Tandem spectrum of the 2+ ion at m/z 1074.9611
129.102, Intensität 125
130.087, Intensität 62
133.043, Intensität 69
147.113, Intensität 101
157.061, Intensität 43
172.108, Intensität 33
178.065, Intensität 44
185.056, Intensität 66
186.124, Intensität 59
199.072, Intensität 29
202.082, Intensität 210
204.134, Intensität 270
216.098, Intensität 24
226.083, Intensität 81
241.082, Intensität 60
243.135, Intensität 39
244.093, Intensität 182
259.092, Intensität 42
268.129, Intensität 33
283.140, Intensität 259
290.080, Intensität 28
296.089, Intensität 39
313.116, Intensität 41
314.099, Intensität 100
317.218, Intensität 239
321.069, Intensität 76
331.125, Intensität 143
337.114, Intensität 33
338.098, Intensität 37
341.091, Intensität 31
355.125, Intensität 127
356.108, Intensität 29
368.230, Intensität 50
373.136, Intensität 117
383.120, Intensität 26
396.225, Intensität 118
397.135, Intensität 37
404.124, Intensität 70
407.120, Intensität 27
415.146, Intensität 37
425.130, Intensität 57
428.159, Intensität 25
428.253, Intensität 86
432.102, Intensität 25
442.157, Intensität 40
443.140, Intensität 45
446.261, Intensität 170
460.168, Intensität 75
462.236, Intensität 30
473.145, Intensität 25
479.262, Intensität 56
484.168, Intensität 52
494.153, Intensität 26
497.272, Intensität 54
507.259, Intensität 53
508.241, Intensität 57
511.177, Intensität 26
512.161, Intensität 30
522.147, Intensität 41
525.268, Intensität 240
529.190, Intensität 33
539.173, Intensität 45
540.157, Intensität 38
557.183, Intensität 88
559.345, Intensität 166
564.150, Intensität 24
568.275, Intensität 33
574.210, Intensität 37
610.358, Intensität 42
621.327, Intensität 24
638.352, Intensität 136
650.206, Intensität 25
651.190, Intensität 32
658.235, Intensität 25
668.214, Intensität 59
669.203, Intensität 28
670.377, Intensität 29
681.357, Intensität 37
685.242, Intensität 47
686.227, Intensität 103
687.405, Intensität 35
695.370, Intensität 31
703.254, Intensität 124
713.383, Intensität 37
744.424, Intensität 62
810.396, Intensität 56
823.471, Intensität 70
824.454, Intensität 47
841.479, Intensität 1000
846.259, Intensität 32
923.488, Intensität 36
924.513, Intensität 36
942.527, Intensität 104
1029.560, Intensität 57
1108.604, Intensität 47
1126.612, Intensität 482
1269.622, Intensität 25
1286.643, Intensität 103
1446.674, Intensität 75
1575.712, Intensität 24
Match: SNEENEC(+57.02)C(+57.02)PSTPGQLELGK (0.99)
Modifications: carbamidomethylation on C7 and carbamidomethylation on C8 | Molecular formula: C85H137N25O36S2 | Calculated monoisotopic mass: 2147.9099 Da | Intensity explained: 79% | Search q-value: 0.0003 | From protein: Peptidase T (pepT, Q73P74) | Residues: 17-35 | Observed mass: 2147.908 Da | Order not shown by the fragments: S1-N2
Marked peaks:
- 841.479: y8
- 1126.612: y11
- 204.134: y2
- 283.140: int. PGQ
- 525.268: int. PGQLE
- 317.218: y3
- 202.082: b2
- 244.093: int. NE
- 446.261: y4
- 559.345: y5
- 331.125: b3
- 638.352: int. PGQLEL
- 355.125: int. NEE-H2O
- 129.102: y1-H2O
- 703.254: b6
- 396.225: int. PGQL
- 373.136: int. NEE
- 942.527: y9
- 1286.643: y12
- 686.227: b6-NH3
- 147.113: y1
- 314.099: b3-NH3
- 557.183: b5-NH3
- 428.253: y4-H2O
- 226.083: int. NE-H2O
- 321.069: int. C(+57.02)C(+57.02)
- 460.168: b4
- 1446.674: y13
- 404.124: int. NEC(+57.02)
- 823.471: y8-H2O
- 133.043: immonium C(cam)
- 185.056: b2-NH3
- 130.087: y1-NH3
- 744.424: y7
- 241.082: int. EE-H2O
- 186.124: y2-H2O
- 1029.560: y10
- 824.454: y8-NH3
- 1108.604: y11-H2O
- 685.242: b6-H2O
- 443.140: b4-NH3
- 259.092: int. EE
- 313.116: b3-H2O
- 442.157: b4-H2O
- 243.135: int. LE
- 574.210: b5
- 924.513: y9-H2O
- 687.405: y6
- 568.275: int. PSTPGQ
- 846.259: b7-NH3
- 670.377: y6-NH3
- 290.080: int. EC(+57.02)
- 1269.622: y12-NH3
- 216.098: int. NE-CO
- 1575.712: y14

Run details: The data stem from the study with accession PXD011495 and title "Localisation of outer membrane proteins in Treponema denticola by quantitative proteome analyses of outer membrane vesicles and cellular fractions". The sample originates from Treponema denticola ATCC 35405. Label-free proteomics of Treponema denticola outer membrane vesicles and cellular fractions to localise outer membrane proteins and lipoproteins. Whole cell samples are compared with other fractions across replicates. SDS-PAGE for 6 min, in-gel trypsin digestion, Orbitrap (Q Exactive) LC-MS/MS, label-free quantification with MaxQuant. Sample conditions: strain: ATCC 35405. The protease used was trypsin. Setup: Q Exactive, HCD.